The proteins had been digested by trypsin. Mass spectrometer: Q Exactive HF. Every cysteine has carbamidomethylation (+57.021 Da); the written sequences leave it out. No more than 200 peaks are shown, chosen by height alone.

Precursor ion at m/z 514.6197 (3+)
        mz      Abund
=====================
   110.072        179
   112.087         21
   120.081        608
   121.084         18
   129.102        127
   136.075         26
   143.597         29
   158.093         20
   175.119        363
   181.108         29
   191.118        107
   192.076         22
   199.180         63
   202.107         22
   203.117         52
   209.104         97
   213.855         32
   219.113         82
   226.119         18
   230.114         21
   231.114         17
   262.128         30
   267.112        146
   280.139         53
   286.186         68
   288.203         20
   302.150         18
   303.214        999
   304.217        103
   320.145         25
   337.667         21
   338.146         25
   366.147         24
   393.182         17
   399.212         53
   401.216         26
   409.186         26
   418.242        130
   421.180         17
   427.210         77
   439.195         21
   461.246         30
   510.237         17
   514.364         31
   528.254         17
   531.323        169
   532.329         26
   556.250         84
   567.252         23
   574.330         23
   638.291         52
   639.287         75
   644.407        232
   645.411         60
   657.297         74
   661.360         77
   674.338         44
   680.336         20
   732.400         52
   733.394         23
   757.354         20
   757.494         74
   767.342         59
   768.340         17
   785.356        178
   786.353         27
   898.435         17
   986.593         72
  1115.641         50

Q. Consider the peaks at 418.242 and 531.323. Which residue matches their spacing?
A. The two peaks differ by 113.081; this matches leucine or isoleucine (L/I), residue mass 113.084.

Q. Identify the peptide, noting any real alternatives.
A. FAAHETQILLDKR
Match confidence: 0.99

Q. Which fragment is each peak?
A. immonium H at 110.072; immonium R-NH3 at 112.087; immonium F at 120.081; immonium F M+1 at 121.084; y2-NH3++ at 143.597; y1-NH3 at 158.093; y1 at 175.119; internal AH-CO at 181.108; a2 at 191.118; internal AH at 209.104; b2 at 219.113; internal TQ at 230.114; internal AAH at 280.139; y2-NH3 at 286.186; y2 at 303.214; y2 M+1 at 304.217; b6-H2O++ at 320.145; internal AHE at 338.146; b7++ at 393.182; a4 at 399.212; y3-NH3 at 401.216; internal AAHE at 409.186; y3 at 418.242; b4 at 427.210; internal AHET at 439.195; a5 at 528.254; y4 at 531.323; y4 M+1 at 532.329; b5 at 556.250; b6-H2O at 639.287; y5 at 644.407; y5 M+1 at 645.411; b6 at 657.297; y6 at 757.494; b7-H2O at 767.342; b7-H2O M+1 at 768.340; b7 at 785.356; b7 M+1 at 786.353; b8 at 898.435; y8 at 986.593; y9 at 1115.641

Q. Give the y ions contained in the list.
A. y1, y2, y3, y4, y5, y6, y8 and y9.

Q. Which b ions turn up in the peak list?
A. b2, b4, b5, b6, b7 and b8.